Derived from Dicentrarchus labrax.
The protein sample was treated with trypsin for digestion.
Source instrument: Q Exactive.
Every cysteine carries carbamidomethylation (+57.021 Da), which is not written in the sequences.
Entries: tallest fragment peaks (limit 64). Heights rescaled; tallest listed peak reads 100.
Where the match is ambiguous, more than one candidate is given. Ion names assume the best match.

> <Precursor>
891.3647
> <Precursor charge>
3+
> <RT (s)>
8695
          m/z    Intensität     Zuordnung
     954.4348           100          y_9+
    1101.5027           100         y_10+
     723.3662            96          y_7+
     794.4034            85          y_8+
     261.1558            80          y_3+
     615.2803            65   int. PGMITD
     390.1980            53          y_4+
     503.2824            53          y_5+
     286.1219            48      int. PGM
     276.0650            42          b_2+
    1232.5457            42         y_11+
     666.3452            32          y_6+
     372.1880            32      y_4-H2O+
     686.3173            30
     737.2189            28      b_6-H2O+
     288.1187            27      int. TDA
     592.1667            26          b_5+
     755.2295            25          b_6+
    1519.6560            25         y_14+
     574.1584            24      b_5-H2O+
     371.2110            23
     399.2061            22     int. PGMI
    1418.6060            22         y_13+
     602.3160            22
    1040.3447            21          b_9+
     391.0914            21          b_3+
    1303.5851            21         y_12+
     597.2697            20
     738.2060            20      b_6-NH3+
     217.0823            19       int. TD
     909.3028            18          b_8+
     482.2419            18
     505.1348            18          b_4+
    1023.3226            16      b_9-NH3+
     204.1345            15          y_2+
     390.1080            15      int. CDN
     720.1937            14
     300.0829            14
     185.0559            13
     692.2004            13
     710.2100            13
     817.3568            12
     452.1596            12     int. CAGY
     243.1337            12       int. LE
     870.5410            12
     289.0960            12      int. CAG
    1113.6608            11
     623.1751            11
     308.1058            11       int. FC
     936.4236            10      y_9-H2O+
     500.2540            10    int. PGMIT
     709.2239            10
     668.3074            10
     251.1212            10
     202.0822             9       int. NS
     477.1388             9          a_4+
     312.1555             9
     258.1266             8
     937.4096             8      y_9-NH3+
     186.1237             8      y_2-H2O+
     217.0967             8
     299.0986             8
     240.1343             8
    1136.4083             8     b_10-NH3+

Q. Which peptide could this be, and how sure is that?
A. DCDNSYPGMITDAMFCAGYLEGGK
Estimated confidence: 0.99

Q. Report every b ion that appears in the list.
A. b2, b3, b4, b5, b6, b8 and b9.

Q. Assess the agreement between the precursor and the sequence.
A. With a calculated m/z of 891.3639, the error comes to +0.9 ppm.

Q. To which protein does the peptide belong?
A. trypsin (A0A8C4D7U5), residues 166 to 189 (not unique: other genes encoding it, 3).